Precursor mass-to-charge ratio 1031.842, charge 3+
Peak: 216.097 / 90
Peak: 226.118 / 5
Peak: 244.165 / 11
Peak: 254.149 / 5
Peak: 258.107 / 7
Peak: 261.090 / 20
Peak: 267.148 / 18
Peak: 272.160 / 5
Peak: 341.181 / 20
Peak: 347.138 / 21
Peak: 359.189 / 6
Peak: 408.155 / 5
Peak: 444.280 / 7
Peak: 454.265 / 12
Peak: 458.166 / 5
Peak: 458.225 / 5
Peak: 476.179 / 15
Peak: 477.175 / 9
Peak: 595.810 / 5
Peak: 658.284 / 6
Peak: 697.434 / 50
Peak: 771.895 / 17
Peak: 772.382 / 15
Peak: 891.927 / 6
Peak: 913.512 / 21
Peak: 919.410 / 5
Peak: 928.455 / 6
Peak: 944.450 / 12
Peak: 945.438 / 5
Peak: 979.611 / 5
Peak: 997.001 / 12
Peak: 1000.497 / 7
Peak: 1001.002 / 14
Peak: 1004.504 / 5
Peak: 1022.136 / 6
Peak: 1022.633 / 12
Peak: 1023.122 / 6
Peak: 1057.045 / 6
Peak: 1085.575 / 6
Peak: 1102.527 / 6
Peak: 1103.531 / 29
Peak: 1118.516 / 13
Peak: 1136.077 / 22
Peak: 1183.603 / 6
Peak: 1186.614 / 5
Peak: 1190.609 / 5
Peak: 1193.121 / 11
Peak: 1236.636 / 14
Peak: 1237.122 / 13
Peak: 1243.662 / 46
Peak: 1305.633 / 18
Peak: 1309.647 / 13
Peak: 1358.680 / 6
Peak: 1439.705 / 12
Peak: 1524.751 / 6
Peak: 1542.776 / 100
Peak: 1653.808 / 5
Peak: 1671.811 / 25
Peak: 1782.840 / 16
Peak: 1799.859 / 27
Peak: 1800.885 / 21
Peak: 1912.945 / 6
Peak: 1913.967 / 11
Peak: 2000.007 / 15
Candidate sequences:
* SQMEFSISALSIQEPSN(deam)GTTASEPRPLSK: high
PTMs: deamidation on N17 | Calculated mass: 3092.4972 Da | Share of listed intensity explained: 66% | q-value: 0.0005 | Observed mass: 3092.504 Da | Order not shown by the fragments: S1-Q2, F5-I7, S8-A9, P15-S16, G18-T19, T20-A21, S22-E23, P24-R25, P26-K29
Peak identities: y4+ at 444.280, y6+ at 697.434, y8+ at 913.512, y10+ at 1085.575, y12+ at 1243.662, y13+ at 1358.680, y15+ at 1542.776, y15++ at 771.895, y16+ at 1671.811, y17+ at 1799.859, y18+ at 1912.945, y19+ at 2000.007, y19++ at 1000.497, y20++ at 1057.045, y22++ at 1136.077, y25++ at 1309.647, y27++ at 1439.705, b2+ at 216.097, b3+ at 347.138, b4+ at 476.179, y15-H2O+ at 1524.751, y16-H2O+ at 1653.808, y17-NH3+ at 1782.840, y17-NH3++ at 891.927, y23-H2O++ at 1183.603, b4-H2O+ at 458.166, int(ISA-H2O) at 254.149, int(QE) at 258.107, int(ME) at 261.090, int(ISA) at 272.160, int(SISA) at 359.189, int(MEF) at 408.155, int(SIQE) at 458.225, y19++ iso1 at 1001.002

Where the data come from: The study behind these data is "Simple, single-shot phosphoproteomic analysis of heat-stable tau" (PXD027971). Organisms in this study: Macaca mulatta and Rattus norvegicus. Sample details: material: dorsolateral prefrontal cortex; time: 25.3 years of age; age group: aged; extract: heat-stable fraction, total lysate (unenriched). Protease: trypsin. Acquisition was done on Q Exactive.